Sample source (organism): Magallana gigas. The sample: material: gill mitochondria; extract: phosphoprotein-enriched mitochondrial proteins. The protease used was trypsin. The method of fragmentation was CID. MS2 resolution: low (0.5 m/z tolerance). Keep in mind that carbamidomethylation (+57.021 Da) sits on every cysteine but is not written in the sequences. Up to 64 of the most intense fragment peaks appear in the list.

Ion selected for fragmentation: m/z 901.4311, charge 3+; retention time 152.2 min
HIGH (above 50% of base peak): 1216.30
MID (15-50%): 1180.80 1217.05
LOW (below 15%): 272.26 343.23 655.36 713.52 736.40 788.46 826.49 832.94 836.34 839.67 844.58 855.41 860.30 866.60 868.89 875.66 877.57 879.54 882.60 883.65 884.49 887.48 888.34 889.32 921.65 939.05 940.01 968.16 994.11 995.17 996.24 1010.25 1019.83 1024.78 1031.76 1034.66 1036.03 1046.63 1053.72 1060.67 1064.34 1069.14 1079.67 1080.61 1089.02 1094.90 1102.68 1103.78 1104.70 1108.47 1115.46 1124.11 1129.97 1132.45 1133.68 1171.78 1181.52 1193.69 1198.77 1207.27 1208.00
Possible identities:
1) NFQEDIKDSEAYCYLLEQIAPR [0.90]
PTMs: only the fixed ones
Precursor error: +0.8 ppm
Matched intensity: 45%
Bond coverage: 6 of 21
Measured neutral mass: 2701.271 Da
Order taken from the database: N1-C13, L16-Q18, P21-R22
Peaks accounted for: [(272.26, "y2"), (343.23, "y3"), (826.49, "y7"), (1102.68, "y9"), (882.60, "b14²⁺"), (939.05, "b15²⁺"), (1124.11, "b18²⁺"), (1180.80, "b19²⁺"), (1216.30, "b20²⁺"), (1207.27, "b20-H2O²⁺")]